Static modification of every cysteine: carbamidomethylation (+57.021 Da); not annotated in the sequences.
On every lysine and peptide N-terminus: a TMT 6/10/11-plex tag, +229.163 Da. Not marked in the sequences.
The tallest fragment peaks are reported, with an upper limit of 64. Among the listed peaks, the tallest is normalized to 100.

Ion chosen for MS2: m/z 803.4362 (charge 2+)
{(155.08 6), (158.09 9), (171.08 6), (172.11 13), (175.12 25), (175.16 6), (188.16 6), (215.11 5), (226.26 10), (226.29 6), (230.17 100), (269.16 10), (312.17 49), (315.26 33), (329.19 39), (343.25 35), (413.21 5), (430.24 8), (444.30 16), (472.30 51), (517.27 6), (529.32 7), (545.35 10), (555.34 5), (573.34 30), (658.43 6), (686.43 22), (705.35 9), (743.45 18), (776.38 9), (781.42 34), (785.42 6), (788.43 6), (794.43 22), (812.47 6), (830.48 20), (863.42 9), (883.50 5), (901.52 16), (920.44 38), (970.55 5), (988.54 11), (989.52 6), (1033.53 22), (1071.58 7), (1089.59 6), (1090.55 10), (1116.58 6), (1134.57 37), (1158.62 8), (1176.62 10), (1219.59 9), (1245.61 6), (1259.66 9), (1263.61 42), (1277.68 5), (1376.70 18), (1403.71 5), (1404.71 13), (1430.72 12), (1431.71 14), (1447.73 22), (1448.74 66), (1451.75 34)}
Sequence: LETLGSASTSTPGR
Match probability: 99%
Other candidates: none in contention
Modified residues: only the fixed ones
Precursor mass error: +0.4 ppm
Share of listed intensity explained: 71%
Bond coverage: 12 of 13
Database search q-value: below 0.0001
From protein: Sororin (CDCA5, Q96FF9)
Position in protein: 149-162
Protein's organism: Homo sapiens
Residues the ladder does not order: P12-G13
Ions assigned: 155.08 [internal-PG]; 158.09 [y1-NH3]; 175.12 [y1]; 215.11 [y2-NH3]; 230.17 [cleaved tag]; 312.17 [y3-NH3]; 315.26 [a1]; 329.19 [y3]; 343.25 [b1]; 413.21 [y4-NH3]; 430.24 [y4]; 444.30 [a2]; 472.30 [b2]; 517.27 [y5]; 545.35 [a3]; 555.34 [b3-H2O]; 573.34 [b3]; 658.43 [a4]; 686.43 [b4]; 705.35 [y7]; 743.45 [b5]; 776.38 [y8]; 794.43 [parent-H2O++]; 812.47 [b6-H2O]; 830.48 [b6]; 863.42 [y9]; 883.50 [b7-H2O]; 901.52 [b7]; 920.44 [y10]; 970.55 [b8-H2O]; 988.54 [b8]; 1033.53 [y11]; 1071.58 [b9-H2O]; 1089.59 [b9]; 1116.58 [y12-H2O]; 1134.57 [y12]; 1158.62 [b10-H2O]; 1176.62 [b10]; 1245.61 [y13-H2O]; 1259.66 [b11-H2O]; 1263.61 [y13]; 1277.68 [b11]

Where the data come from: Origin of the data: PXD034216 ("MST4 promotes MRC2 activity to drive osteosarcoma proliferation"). The sample material stems from Homo sapiens. Recorded for this sample: strain: SaOS-2; material: osteosarcoma cells; tmt mix: MST4 overexpression and empty vector control, three replicates each. Protease: trypsin. Instrument: Orbitrap Fusion, HCD.